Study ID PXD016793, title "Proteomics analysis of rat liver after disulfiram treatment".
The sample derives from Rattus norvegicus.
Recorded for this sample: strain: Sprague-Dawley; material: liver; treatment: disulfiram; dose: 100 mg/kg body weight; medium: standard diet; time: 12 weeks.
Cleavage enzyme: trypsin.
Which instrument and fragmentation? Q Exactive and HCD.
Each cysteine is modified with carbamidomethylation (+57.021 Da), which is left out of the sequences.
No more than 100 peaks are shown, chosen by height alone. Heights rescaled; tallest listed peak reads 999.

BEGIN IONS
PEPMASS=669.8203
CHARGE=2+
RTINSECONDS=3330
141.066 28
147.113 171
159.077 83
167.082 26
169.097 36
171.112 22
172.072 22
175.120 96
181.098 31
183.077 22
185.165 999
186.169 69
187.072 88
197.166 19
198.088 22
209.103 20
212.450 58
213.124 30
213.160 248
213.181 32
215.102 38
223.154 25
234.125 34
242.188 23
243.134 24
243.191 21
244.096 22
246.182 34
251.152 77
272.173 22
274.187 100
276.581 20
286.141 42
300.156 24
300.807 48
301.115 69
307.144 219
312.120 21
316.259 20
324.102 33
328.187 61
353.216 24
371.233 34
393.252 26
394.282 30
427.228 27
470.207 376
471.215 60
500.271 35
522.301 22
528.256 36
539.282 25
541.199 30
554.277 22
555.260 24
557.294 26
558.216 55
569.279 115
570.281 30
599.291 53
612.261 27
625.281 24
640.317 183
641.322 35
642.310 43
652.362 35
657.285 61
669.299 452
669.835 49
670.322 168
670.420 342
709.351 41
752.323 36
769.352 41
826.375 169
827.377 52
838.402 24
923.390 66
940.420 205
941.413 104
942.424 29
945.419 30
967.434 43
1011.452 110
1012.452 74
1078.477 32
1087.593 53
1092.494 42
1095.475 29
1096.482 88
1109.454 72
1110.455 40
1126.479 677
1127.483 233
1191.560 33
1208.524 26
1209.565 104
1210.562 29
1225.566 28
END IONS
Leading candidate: LVN[Deamidated]ANGEAVYCK
Estimated probability: 99%
Formula: C57H91N15O20S
Theoretical neutral mass: 1337.6286 Da
Share of listed intensity explained: 60%
Bond coverage: 11 of 11
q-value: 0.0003
Precursor neutral mass: 1337.626 Da
Fragment annotation: 185.165 = a2 | 1126.479 = y10 | 470.207 = y3 | 213.160 = b2 | 1127.483 = y10 isotope | 307.144 = y2 | 940.420 = y8 | 640.317 = y5 | 147.113 = y1 | 826.375 = y7 | 569.279 = y4 | 1011.452 = y9 | 187.072 = internal N[Deamidated]A | 159.077 = internal N[Deamidated]A-CO | 1012.452 = y9 isotope | 1109.454 = y10-NH3 | 186.169 = a2 isotope | 301.115 = internal N[Deamidated]AN | 923.390 = y8-NH3 | 328.187 = b3 | 471.215 = y3 isotope | 827.377 = y7 isotope | 286.141 = internal VN[Deamidated]A | 769.352 = y6 | 1110.455 = y10-NH3 isotope | 215.102 = internal VN[Deamidated] | 752.323 = y6-NH3 | 641.322 = y5 isotope | 324.102 = internal YC | 570.281 = y4 isotope | 1225.566 = y11 | 1208.524 = y11-NH3 | 300.156 = internal EAV | 172.072 = internal NG | 171.112 = internal AV